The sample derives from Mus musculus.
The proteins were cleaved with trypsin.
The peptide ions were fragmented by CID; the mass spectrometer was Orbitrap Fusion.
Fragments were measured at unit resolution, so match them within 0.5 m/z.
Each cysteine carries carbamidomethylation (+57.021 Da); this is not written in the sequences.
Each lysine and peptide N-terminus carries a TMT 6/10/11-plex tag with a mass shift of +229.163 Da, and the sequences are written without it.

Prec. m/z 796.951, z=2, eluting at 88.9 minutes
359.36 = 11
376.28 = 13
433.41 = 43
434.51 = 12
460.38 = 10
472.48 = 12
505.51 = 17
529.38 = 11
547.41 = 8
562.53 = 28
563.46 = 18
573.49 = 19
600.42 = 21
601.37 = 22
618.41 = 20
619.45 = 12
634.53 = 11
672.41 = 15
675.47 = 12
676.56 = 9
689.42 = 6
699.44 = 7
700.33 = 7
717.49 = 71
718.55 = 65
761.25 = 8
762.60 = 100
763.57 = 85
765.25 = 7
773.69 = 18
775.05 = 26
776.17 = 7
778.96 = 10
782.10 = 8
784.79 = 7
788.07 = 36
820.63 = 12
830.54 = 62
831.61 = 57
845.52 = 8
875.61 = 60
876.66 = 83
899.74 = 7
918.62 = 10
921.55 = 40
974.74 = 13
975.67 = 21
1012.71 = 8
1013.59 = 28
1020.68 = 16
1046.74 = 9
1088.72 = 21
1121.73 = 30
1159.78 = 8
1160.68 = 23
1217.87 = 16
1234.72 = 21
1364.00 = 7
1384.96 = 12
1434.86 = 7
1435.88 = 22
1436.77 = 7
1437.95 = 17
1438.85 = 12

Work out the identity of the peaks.
359.36 b1, 376.28 y1, 472.48 b2, 505.51 y2, 573.49 b3, 634.53 y3, 672.41 b4, 773.69 b5, 788.07 precursor-H2O^2+, 820.63 y4, 921.55 y5, 1020.68 y6, 1088.72 b7, 1121.73 y7, 1234.72 y8

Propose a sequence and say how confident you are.
ELTVTWEEK
Chance of being right: 0.99